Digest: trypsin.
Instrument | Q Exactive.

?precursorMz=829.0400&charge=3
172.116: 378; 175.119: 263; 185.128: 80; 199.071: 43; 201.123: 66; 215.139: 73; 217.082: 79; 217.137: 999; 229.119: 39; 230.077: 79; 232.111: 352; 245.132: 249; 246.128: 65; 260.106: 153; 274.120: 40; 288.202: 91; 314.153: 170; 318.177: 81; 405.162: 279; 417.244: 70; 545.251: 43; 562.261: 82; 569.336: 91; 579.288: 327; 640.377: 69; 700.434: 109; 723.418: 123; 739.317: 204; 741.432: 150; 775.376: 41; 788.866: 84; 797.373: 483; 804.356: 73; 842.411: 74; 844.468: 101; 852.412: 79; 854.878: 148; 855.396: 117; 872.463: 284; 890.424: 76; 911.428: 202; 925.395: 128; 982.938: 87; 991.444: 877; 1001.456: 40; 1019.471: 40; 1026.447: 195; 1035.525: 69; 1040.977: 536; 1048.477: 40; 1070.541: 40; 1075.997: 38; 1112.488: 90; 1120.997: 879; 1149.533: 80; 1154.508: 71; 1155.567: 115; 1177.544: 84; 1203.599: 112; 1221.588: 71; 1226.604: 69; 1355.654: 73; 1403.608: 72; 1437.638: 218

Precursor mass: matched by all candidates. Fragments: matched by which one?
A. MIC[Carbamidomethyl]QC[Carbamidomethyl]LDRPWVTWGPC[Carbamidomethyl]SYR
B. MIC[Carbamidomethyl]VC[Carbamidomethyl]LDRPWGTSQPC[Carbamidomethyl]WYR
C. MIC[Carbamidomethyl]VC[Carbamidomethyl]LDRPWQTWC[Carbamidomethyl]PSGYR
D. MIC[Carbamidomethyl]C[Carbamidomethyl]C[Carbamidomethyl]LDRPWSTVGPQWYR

C
b and y ions with a match: 9 for A, 14 for B, 17 for C and 6 for D.

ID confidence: 99%
Fragment matches: 175.119 = y1; 201.123 = internal LD-CO; 217.137 = a2; 229.119 = internal LD; 232.111 = internal C[Carbamidomethyl]V-CO; 245.132 = b2; 246.128 = internal IC[Carbamidomethyl]-CO; 260.106 = internal C[Carbamidomethyl]V; 274.120 = internal IC[Carbamidomethyl]; 405.162 = b3; 545.251 = internal C[Carbamidomethyl]LDR; 562.261 = y5-NH3; 579.288 = y5; 739.317 = y6; 788.866 = y12-NH3++; 797.373 = y12++; 854.878 = y13++; 911.428 = y14++; 925.395 = y7; 982.938 = y15-NH3++; 991.444 = y15++; 1026.447 = y8; 1040.977 = y16++; 1048.477 = b8; 1112.488 = y17-NH3++; 1120.997 = y17++; 1154.508 = y9; 1177.544 = y18++; 1437.638 = y11